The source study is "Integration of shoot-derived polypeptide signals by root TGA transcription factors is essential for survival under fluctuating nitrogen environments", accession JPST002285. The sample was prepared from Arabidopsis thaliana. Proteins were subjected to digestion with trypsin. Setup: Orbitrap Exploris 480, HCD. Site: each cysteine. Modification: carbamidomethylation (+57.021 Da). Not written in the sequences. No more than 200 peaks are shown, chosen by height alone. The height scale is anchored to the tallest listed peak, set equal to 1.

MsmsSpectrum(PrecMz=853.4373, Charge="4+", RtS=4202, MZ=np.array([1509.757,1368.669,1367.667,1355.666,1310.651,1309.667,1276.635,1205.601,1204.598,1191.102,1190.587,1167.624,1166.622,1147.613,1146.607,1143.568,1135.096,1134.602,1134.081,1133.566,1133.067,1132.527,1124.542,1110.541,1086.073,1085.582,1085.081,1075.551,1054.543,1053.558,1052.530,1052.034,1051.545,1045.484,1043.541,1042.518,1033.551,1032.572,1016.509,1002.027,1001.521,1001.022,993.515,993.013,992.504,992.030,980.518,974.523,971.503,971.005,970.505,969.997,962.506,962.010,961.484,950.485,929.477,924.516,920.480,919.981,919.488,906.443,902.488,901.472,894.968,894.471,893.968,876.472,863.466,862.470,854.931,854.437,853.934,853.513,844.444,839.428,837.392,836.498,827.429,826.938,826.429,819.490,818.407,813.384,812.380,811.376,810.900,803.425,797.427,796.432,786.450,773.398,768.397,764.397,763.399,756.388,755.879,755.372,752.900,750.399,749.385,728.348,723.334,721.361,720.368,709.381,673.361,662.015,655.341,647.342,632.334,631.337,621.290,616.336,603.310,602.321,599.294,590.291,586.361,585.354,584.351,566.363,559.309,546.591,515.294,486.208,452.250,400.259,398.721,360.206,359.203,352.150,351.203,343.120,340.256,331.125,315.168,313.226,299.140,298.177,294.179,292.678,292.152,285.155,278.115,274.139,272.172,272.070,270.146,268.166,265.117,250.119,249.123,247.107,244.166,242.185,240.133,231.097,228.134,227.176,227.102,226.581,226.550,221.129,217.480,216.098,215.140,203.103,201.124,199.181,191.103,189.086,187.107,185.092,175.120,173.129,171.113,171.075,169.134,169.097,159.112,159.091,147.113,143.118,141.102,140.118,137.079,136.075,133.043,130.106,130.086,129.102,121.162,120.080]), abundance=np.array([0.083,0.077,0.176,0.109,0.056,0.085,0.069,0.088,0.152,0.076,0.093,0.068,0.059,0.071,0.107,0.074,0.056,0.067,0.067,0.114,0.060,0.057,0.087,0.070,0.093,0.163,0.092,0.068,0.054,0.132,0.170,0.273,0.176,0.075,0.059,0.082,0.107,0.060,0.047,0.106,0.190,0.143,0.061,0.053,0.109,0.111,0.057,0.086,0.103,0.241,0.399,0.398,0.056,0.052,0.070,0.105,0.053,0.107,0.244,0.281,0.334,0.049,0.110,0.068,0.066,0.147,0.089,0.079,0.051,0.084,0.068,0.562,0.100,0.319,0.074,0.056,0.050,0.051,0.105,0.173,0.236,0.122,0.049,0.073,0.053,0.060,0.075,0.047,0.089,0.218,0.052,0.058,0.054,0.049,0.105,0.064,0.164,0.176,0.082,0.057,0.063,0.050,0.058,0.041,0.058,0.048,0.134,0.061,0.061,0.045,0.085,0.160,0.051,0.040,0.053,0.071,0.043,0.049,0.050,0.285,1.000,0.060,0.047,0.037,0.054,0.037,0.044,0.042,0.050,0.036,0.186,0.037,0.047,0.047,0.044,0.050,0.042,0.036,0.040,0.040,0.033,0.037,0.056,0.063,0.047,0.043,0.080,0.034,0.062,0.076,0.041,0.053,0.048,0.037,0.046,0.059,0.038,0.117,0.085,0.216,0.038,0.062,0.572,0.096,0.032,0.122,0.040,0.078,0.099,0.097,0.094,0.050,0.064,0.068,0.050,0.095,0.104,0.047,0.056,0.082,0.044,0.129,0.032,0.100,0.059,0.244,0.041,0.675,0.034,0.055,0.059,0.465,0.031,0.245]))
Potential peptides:
- LKASTDFVGLNYYTSVFSNHLEKPDPSKPR (prob. 98%)
Modified residues: none
Elemental formula: C155H236N40O47
Monoisotopic mass: 3409.7307 Da
Bond coverage: 20 of 29
Marked peaks: 175.120 y1+, 272.172 y2+, 584.351 y5+, 292.678 y5++, 796.432 y7+, 398.721 y7++, 924.516 y8+, 1053.558 y9+, 709.381 y12++, 752.900 y13++, 826.429 y14++, 969.997 y17++, 1051.545 y18++, 1133.067 y19++, 242.185 b2+, 313.226 b3+, 400.259 b4+, 616.336 b6+, 763.399 b7+, 862.470 b8+, 919.488 b9+, 1032.572 b10+, 1146.607 b11+, 1309.667 b12+, 655.341 b12++, 961.484 y17-NH3++, 1042.518 y18-H2O++, 1124.542 y19-NH3++, 599.294 b6-NH3+, 844.444 b8-H2O+, 901.472 b9-H2O+, 728.348 b13-NH3++, 285.155 int(GLN), 352.150 int(YTS), 486.208 int(FSNH), 120.080 imm(F), 136.075 imm(Y), 137.079 imm(Y) 13C, 585.354 y5+ 13C, 586.361 y5+ 13C2, 764.397 b7+ 13C, 826.938 y14++ 13C, 970.505 y17++ 13C, 971.005 y17++ 13C2, 971.503 y17++ 13C3, 1133.566 y19++ 13C, 1147.613 b11+ 13C